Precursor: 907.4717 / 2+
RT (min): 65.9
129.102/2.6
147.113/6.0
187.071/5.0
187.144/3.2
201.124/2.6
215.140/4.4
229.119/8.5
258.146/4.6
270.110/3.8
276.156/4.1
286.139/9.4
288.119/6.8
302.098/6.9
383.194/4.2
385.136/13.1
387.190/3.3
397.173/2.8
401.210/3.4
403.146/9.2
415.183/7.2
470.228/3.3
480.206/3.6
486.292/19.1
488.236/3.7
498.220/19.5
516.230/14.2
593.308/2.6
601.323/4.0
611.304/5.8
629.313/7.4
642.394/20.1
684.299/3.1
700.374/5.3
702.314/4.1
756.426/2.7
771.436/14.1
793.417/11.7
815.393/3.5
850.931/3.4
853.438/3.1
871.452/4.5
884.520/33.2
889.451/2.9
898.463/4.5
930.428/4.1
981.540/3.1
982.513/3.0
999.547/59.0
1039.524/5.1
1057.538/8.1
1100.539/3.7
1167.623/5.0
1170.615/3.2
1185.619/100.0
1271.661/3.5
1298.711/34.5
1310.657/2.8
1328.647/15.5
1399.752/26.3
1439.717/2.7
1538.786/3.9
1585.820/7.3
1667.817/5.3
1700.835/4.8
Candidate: IDGETLWDLERPLEK
ID confidence: firm, 99%
Other candidates: n/a
Modified residues: none
Elemental formula: C81H128N20O27
Calculated mass: 1812.9258 Da
Intensity explained: 86%
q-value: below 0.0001
Organism: Sordaria macrospora
Observed mass: 1812.929 Da
Residues the ladder does not order: P12-L13
Interpreted peaks: 1185.619 y9 | 999.547 y8 | 1298.711 y10 | 884.520 y7 | 1399.752 y11 | 642.394 y5 | 498.220 b5-18 | 486.292 y4 | 1328.647 b11 | 516.230 b5 | 771.436 y6 | 793.417 y13(2+) | 286.139 b3 | 403.146 internal-DGET | 229.119 b2 | 629.313 b6 | 1585.820 y13 | 415.183 b4 | 302.098 internal-DGE | 288.119 internal-GET | 147.113 y1 | 611.304 b6-18 | 1667.817 b14 | 1167.623 y9-18 | 187.071 internal-GE | 1700.835 y14 | 258.146 a3 | 898.463 prec-18(2+) | 215.140 internal-TL | 276.156 y2 | 930.428 b8 | 601.323 a6 | 1538.786 b13 | 270.110 internal-GET-18 | 488.236 a5 | 815.393 b7 | 850.931 y14(2+) | 387.190 a4 | 187.144 internal-TL-28 | 981.540 y8-18 | 982.513 y8-17 | 397.173 b4-18 | 129.102 y1-18 | 201.124 a2

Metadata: Sample from Sordaria macrospora. Protein digestion was performed with trypsin.